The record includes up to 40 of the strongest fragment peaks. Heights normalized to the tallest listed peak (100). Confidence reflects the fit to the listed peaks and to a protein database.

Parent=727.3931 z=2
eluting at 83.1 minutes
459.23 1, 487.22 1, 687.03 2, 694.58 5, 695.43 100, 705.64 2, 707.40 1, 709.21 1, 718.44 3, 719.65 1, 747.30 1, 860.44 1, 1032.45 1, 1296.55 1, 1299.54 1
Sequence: (+229.16)-QEMELAM(+15.99)K(+229.16)
Confidence in the match: 90%
PTMs: a TMT 6/10/11-plex tag on the N-terminus, oxidation on M7 and a TMT 6/10/11-plex tag on K8
Formula: C56[13C]8H110N12[15N]2O19S2
Theoretical neutral mass: 1452.7722 Da
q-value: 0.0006
Observed mass: 1452.772 Da
Order not fixed by the main ion series: Q1-E2, M3-E4, A6-K8
Peak annotations: 459.23 a2; 487.22 b2; 718.44 p-H2O 2+; 747.30 b4; 860.44 b5

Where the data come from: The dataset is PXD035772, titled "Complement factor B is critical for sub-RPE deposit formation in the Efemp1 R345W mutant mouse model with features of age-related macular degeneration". The specimen is from Mus musculus. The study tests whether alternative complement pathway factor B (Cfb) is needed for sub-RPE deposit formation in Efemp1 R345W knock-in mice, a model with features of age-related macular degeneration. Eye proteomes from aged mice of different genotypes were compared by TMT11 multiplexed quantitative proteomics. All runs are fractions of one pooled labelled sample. The proteins had been digested by trypsin. Fragmentation by CID; spectra measured on Orbitrap Fusion Lumos. MS2 resolution: low (0.5 m/z tolerance).